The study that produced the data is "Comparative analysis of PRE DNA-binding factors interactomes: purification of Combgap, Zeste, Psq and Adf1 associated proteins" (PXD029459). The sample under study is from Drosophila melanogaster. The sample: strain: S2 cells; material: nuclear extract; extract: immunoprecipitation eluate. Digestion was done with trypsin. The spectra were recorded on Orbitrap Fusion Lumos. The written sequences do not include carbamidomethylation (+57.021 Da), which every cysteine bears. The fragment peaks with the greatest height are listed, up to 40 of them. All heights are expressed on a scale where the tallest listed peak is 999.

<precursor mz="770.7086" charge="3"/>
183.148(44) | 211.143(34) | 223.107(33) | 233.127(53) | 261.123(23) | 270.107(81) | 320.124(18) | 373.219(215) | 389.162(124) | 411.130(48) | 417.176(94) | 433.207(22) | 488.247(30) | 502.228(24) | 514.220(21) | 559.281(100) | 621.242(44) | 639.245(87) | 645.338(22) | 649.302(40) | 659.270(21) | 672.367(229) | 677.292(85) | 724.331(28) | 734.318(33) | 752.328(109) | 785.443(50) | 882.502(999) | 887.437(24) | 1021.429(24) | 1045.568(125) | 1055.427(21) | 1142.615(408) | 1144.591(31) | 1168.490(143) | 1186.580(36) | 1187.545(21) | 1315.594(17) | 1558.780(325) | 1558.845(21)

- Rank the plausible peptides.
  SYCLDIPGDFPYPIIADPTR
Conf.: very high
Not ruled out: n/a

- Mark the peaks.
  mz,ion
373.219,y3
488.247,y4
559.281,y5
672.367,y6
785.443,y7
882.502,y8
1045.568,y9
1142.615,y10
645.338,y11++
1558.780,y14
411.130,b3
639.245,b5
752.328,b6
1021.429,b9
1168.490,b10
621.242,b5-H2O
734.318,b6-H2O
223.107,a2
724.331,a6
183.148,internal-IP-CO
211.143,internal-IP
233.127,internal-PY-CO
261.123,internal-PY
270.107,internal-PGD
320.124,internal-GDF
417.176,internal-PGDF
502.228,internal-CLDI
677.292,internal-PGDFPY

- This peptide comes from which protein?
  1-Cys peroxiredoxin (Prx6c, Q9GPQ0), residues 84 to 103; the same sequence is also encoded elsewhere (other genes: 3).

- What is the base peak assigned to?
  The ion y8 accounts for m/z 882.502: the last 8 residues (PIIADPTR), charge 1+.

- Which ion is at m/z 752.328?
  m/z 752.328 is identified as b6, representing the first 6 residues (SYCLDI), charge 1+.

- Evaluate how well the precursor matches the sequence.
  Error in ppm: +0.1 (calculated m/z 770.7085).